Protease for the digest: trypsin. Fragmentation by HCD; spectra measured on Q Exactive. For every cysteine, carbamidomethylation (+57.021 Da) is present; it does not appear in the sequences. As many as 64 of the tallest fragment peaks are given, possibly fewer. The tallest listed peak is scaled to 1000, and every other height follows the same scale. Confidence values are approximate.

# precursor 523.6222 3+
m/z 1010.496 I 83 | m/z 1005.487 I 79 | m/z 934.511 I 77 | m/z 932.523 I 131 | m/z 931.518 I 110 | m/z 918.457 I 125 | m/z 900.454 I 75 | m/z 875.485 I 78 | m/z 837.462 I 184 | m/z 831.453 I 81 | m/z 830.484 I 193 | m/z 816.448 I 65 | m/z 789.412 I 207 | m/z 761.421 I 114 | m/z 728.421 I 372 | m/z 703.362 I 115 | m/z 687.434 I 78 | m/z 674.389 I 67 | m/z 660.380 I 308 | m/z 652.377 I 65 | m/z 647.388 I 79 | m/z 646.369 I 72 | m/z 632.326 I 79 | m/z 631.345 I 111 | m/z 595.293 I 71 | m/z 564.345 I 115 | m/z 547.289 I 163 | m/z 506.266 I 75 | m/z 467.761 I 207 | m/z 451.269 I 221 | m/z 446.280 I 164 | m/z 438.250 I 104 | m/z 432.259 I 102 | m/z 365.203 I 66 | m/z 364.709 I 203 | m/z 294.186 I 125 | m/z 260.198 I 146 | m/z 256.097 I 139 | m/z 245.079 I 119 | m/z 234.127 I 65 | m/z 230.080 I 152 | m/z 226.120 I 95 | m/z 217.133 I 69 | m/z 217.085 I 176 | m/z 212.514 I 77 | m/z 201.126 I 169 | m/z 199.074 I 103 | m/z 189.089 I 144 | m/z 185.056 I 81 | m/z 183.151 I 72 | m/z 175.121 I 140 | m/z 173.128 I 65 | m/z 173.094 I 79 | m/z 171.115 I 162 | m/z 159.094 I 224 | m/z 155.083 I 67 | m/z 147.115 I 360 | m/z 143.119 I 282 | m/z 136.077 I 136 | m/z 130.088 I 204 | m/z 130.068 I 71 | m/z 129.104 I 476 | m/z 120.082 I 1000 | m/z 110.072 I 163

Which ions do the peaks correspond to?
y1-H2O (129.104); y1-NH3 (130.088); y1 (147.115); imm W (159.094); b4-H2O(2+) (217.133); y2 (260.198); y3 (446.280); b4 (451.269); b5 (564.345); y5 (674.389); b12-NH3(2+) (703.362); y6 (789.412); y7-H2O (900.454); y7 (918.457); y8 (1005.487); b9 (1010.496)

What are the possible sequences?
KPPQLSEDDIWLK
Reliability: firm, 99%

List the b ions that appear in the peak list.
b4, b5 and b9.

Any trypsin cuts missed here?
It has none.